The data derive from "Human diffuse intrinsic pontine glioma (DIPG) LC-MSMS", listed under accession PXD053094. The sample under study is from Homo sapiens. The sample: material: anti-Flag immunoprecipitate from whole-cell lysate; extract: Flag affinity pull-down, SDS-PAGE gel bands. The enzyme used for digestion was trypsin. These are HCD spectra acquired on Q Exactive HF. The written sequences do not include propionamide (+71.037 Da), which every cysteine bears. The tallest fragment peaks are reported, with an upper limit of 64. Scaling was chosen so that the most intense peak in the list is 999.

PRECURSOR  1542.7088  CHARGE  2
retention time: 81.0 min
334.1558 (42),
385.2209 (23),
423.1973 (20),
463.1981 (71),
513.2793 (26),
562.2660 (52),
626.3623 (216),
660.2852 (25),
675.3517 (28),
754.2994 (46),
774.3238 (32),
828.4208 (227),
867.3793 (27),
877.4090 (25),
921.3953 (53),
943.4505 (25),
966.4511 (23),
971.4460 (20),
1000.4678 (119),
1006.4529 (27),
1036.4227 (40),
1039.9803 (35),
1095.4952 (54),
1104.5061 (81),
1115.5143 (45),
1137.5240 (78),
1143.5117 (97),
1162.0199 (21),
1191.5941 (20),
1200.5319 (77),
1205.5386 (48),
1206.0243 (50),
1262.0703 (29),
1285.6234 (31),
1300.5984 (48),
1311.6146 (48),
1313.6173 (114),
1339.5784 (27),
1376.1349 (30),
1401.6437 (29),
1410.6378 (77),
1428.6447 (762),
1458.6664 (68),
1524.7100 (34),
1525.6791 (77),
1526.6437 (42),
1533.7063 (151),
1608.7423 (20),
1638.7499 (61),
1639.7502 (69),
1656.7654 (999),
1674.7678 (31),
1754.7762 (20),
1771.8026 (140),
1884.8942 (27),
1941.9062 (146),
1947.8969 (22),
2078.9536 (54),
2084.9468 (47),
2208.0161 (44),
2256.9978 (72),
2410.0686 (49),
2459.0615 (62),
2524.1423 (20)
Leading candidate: FWEVISDEHGIDPTGTYHGDSDLQLD[Dehydrated]R (prob. 0.80)
Observed mass: 3083.403 Da
Interpreted peaks:
ion	m/z
b2	334.1558
y3	385.2209
HGID internal	423.1973
b3	463.1981
y4	513.2793
b4	562.2660
y5	626.3623
b5	675.3517
y7	828.4208
b7	877.4090
y8	943.4505
y18++	971.4460
y9	1000.4678
b8	1006.4529
y19++	1039.9803
y20-H2O++	1095.4952
y20++	1104.5061
a9	1115.5143
y10	1137.5240
b9	1143.5117
y21++	1162.0199
b10	1200.5319
y22++	1205.5386
y23++	1262.0703
a11	1285.6234
y11	1300.5984
y24++	1311.6146
b11	1313.6173
y25++	1376.1349
y12	1401.6437
b12-H2O	1410.6378
b12	1428.6447
y13	1458.6664
b13	1525.6791
p-H2O++	1533.7063
b14-H2O	1608.7423
y15-H2O	1638.7499
y15-NH3	1639.7502
y15	1656.7654
y16-NH3	1754.7762
y16	1771.8026
y17	1884.8942
y18	1941.9062
b17	1947.8969
y19	2078.9536
b18	2084.9468
y20	2208.0161
b20	2256.9978
y22	2410.0686
b22	2459.0615